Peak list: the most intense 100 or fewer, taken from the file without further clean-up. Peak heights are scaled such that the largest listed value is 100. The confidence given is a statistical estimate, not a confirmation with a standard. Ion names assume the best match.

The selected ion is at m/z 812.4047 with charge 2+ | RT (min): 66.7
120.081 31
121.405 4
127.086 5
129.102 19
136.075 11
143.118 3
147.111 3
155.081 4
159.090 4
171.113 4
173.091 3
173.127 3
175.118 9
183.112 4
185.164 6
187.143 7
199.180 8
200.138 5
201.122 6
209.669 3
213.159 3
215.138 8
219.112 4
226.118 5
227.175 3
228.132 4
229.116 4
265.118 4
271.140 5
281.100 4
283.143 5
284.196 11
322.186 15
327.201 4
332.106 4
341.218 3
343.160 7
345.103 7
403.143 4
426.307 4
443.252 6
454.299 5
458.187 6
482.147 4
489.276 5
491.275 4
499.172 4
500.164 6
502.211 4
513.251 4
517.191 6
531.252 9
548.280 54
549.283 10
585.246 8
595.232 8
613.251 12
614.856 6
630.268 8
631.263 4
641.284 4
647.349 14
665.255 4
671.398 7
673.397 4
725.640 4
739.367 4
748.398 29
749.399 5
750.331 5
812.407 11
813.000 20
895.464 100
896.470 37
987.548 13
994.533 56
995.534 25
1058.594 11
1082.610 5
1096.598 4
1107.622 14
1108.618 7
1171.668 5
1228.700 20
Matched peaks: 175.118 -> y1, 322.186 -> y2, 548.280 -> y4, 647.349 -> y5, 748.398 -> y6, 895.464 -> y7, 994.533 -> y8, 1107.622 -> y9, 173.091 -> b2, 403.143 -> b4, 517.191 -> b5, 630.268 -> b6, 531.252 -> y4-NH3, 155.081 -> b2-H2O, 499.172 -> b5-H2O, 500.164 -> b5-NH3, 613.251 -> b6-NH3, 812.407 -> parent^2+, 173.127 -> int(TV-CO), 183.112 -> int(TV-H2O), 185.164 -> int(LV-CO), 200.138 -> int(NL-CO), 201.122 -> int(TV), 213.159 -> int(LV), 228.132 -> int(NL), 327.201 -> int(NLV), 332.106 -> int(TDD), 343.160 -> int(DNL), 345.103 -> int(DDN), 458.187 -> int(DDNL), 120.081 -> imm(F), 549.283 -> y4 13C, 749.399 -> y6 13C, 896.470 -> y7 13C, 995.534 -> y8 13C, 1108.618 -> y9 13C
Best candidate: ATDDNLVFTVPEFR
Chance of being right: 0.99
Other possibilities: n/a
Mods: none
Calculated mass: 1622.7940 Da
From protein: Collagen alpha-3(VI) chain (COL6A3, P12111)
Species: Homo sapiens
Observed mass: 1622.795 Da
Peptide ends: one end was not made by the enzyme
Order taken from the database: A1-T2, P11-E12

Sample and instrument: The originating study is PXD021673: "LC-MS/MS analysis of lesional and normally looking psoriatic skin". Sample organism: Homo sapiens. Conditions of this sample: material: healthy skin; clinical group: healthy volunteer. Protease: trypsin. Measured on Q Exactive (HCD).